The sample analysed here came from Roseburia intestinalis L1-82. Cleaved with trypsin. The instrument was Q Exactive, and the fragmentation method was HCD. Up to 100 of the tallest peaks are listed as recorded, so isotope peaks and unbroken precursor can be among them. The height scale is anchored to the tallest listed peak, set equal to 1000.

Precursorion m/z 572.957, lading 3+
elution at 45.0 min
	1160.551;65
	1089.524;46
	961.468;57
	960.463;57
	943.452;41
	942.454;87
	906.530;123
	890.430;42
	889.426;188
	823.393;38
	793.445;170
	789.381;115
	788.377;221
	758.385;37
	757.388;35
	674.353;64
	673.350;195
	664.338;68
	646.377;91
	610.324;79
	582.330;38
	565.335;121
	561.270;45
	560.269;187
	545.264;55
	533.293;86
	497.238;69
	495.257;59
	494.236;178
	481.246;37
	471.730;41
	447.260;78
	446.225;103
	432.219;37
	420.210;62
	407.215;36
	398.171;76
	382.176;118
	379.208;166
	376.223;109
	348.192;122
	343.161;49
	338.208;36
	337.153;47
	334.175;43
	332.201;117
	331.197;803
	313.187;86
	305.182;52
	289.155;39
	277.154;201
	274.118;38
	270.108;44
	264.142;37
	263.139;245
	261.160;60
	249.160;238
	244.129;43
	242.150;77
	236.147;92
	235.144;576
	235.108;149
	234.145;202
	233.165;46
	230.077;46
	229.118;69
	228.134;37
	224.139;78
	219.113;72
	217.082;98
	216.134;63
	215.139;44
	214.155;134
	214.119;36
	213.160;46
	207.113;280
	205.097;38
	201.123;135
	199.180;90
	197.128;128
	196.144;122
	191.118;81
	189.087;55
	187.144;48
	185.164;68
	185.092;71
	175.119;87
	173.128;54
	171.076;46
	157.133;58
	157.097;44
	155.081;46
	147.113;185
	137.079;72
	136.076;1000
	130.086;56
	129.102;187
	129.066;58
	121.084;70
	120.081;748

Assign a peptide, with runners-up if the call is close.
YVIYAFATDLNDPSK
Probability correct: 99%

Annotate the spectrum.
{"120.081": "immonium F", "121.084": "immonium F+i", "129.102": "y1-H2O", "130.086": "y1-NH3", "136.076": "immonium Y", "137.079": "immonium Y+i", "147.113": "y1", "157.097": "y3-H2O^2", "185.092": "int. PS", "185.164": "int. VI-CO", "189.087": "int. TD-CO", "191.118": "int. AF-CO", "201.123": "int. DL-CO", "207.113": "int. YA-CO", "213.160": "int. VI", "216.134": "y2-H2O", "217.082": "int. TD", "219.113": "int. AF", "228.134": "int. LN", "229.118": "int. DL", "230.077": "int. ND", "234.145": "y2", "235.108": "int. YA", "235.144": "a2", "236.147": "a2+i", "249.160": "int. IY-CO", "263.139": "b2", "264.142": "b2+i", "277.154": "int. IY", "313.187": "y3-H2O", "331.197": "y3", "332.201": "y3+i", "343.161": "int. DLN", "348.192": "int. IYA", "376.223": "b3", "382.176": "int. YAF", "446.225": "y4", "447.260": "int. VIYA", "471.730": "y9-H2O^2", "495.257": "int. IYAF", "545.264": "y10-H2O^2", "560.269": "y5", "561.270": "y5+i", "582.330": "a5", "610.324": "b5", "673.350": "y6", "674.353": "y6+i", "757.388": "b6", "788.377": "y7", "789.381": "y7+i", "889.426": "y8", "890.430": "y8+i", "942.454": "y9-H2O", "943.452": "y9-H2O+i", "960.463": "y9", "961.468": "y9+i", "1089.524": "y10-H2O", "1160.551": "y11-H2O"}